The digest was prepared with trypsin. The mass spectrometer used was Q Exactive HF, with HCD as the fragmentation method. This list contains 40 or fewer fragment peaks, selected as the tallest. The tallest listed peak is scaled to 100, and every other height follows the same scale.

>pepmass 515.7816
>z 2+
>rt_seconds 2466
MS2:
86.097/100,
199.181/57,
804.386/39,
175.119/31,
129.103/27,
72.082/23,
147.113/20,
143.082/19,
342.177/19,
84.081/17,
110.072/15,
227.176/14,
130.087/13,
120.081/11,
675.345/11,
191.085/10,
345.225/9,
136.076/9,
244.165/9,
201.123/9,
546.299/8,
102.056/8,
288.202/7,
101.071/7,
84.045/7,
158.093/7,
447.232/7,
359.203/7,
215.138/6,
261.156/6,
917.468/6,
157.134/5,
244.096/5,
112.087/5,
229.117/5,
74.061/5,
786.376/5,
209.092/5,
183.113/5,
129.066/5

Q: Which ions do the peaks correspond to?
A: 175.119 y1 +R, 447.232 y4 +NTG, 546.299 y5 +V, 675.345 y6 +E, 804.386 y7 +E, 917.468 y8 +I, 227.176 b2 +II, 158.093 y1-NH3, 786.376 y7-H2O, 199.181 a2, 201.123 int EV-CO, 229.117 int EV, 72.082 immonium V, 74.061 immonium T, 84.045 immonium E-H2O, 86.097 immonium L/I, 102.056 immonium E, 112.087 immonium R-NH3

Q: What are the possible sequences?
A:
* IIEEVNTGR - very likely

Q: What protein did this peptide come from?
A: Arginase (argn-1, A0A1X7RC97, Caenorhabditis elegans), residues 55 to 63.

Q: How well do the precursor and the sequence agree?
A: Since the calculated m/z is 515.7800, the error works out to +3.1 ppm.